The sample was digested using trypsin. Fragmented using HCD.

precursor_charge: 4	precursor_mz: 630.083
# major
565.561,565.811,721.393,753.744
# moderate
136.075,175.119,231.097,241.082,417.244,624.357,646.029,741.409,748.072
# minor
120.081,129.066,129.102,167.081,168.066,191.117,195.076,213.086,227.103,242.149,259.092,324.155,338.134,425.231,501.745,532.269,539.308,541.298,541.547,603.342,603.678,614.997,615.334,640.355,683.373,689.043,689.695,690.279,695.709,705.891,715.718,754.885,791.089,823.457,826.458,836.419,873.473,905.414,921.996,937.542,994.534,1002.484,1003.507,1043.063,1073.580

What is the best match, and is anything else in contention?
* EEPPEQRGLAYGLYLRIDLER (0.99)

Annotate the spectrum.
| m/z | ion |
|---|---|
| 136.08 | imm Y |
| 175.12 | y1 |
| 227.10 | internal-EP |
| 231.10 | a2 |
| 241.08 | b2-H2O |
| 242.15 | internal-GLA |
| 259.09 | b2 |
| 324.16 | internal-EPP |
| 338.13 | b3-H2O |
| 417.24 | y3 |
| 532.27 | y4 |
| 539.31 | y8^2 |
| 541.30 | y18^4 |
| 541.55 | y18^4 13C |
| 565.56 | y19^4 |
| 565.81 | y19^4 13C |
| 603.34 | y15^3 |
| 603.68 | y15^3 13C |
| 624.36 | y10^2 |
| 646.03 | y16^3 |
| 689.04 | y17^3 |
| 705.89 | y11^2 |
| 721.39 | y18^3 |
| 741.41 | y12^2 |
| 753.74 | y19^3 |
| 826.46 | y14^2 |
| 905.41 | b8-H2O |